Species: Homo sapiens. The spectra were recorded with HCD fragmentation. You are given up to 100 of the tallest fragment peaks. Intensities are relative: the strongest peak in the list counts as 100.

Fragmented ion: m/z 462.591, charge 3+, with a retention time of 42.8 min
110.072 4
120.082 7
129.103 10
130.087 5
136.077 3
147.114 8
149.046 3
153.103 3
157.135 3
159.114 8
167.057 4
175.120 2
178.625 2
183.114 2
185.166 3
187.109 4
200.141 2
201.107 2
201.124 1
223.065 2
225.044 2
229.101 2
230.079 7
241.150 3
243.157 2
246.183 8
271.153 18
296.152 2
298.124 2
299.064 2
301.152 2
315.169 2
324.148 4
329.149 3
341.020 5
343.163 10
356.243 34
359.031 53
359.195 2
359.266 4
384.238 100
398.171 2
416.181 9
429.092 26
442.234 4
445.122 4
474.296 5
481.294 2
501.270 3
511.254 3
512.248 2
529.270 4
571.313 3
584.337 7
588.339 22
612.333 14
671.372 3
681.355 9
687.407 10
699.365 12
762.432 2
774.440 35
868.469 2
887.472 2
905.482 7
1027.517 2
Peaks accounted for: 147.114 y(1)+, 246.183 y(2)+, 359.266 y(3)+, 474.296 y(4)+, 588.339 y(5)+, 687.407 y(6)+, 774.440 y(7)+, 905.482 y(8)+, 271.153 b(2)+, 384.238 b(3)+, 481.294 b(4)+, 241.150 b(4)++, 612.333 b(5)+, 699.365 b(6)+, 129.103 y(1)-H2O+, 130.087 y(1)-NH3+, 571.313 y(5)-NH3+, 887.472 y(8)-H2O+, 681.355 b(6)-H2O+, 243.157 a(2)+, 356.243 a(3)+, 584.337 a(5)+, 671.372 a(6)+, 159.114 int. SV-CO, 187.109 int. SV, 201.107 int. PM-CO, 229.101 int. PM, 230.079 int. ND, 301.152 int. SVN, 329.149 int. VND, 343.163 int. NDI, 416.181 int. SVND, 442.234 int. VNDI
Peptide call: RNIPMSVNDIVK
Probability correct: 99%
Not ruled out: none close
Mods: none; Elemental formula: C59H104N18O18S; Theoretical neutral mass: 1384.7497 Da; Matched intensity: 69%; Bonds covered: 10 of 11; From protein: DnaJ homolog subfamily B member 4 (DNAJB4, Q9UDY4); Position in protein: 275-286; Organism: Homo sapiens